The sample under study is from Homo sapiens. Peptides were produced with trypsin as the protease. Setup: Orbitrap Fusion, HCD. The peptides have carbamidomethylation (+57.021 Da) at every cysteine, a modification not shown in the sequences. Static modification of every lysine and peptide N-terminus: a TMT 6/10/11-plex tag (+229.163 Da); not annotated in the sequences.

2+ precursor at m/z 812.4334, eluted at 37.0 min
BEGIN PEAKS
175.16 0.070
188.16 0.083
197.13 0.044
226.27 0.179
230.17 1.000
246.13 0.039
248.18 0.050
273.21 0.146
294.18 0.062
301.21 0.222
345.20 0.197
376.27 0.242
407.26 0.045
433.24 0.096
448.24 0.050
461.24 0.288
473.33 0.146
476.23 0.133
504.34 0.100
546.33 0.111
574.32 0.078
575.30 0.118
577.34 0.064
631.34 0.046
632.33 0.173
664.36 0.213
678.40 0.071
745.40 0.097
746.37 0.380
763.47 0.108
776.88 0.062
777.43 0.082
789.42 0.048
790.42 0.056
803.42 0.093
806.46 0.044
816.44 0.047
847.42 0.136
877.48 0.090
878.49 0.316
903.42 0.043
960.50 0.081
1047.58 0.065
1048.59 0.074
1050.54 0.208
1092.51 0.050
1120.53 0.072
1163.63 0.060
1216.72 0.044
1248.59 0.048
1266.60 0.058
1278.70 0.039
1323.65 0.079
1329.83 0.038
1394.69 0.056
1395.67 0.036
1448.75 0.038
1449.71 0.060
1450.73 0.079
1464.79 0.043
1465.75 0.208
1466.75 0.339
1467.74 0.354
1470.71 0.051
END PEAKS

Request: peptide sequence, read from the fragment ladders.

The neutral mass is 1622.852 Da for the 2+ precursor at m/z 812.4334.

y-ion ladder, read starting at the C-terminus, from H2O plus a proton (19.018):
y1 376.27: +357.25 = K(+229.16)
y2 504.34: +128.07 = Q
y3 664.36: +160.02 = C(+57.02)
y5 878.49: +214.13 = possibly L/I + T
y7 1050.54: +172.05 = possibly D + G
y8 1163.63: +113.09 = L/I
y9 1323.65: +160.02 = C(+57.02)
What is left from the last y ion to MH+: 300.21 = A with the terminal +229.16

b series, reading in from the N-terminus, initial value a proton (1.007):
b1 301.21: +300.20 = A with the terminal +229.16
b2 461.24: +160.03 = C(+57.02)
b3 574.32: +113.08 = L/I
b4 631.34: +57.02 = G
b5 746.37: +115.03 = D
b6 847.42: +101.05 = T
b7 960.50: +113.08 = L/I
b8 1120.53: +160.03 = C(+57.02)
b9 1248.59: +128.06 = Q
Going from the last b ion to the whole peptide (MH+ minus water): 357.26 = K(+229.16)

The match is ACIGDTLCQK (calculated mass 1622.853 Da). The mass differences alone cannot distinguish L from I.

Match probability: 99%
Fragment ions:
- 376.27: y1
- 504.34: y2
- 664.36: y3
- 878.49: y5
- 1050.54: y7
- 1163.63: y8
- 1323.65: y9
- 301.21: b1
- 461.24: b2
- 574.32: b3
- 631.34: b4
- 746.37: b5
- 847.42: b6
- 960.50: b7
- 1120.53: b8
- 1248.59: b9
- 273.21: a1
- 433.24: a2
- 546.33: a3
- 803.42: parent-H2O^2
- 230.17: tag ion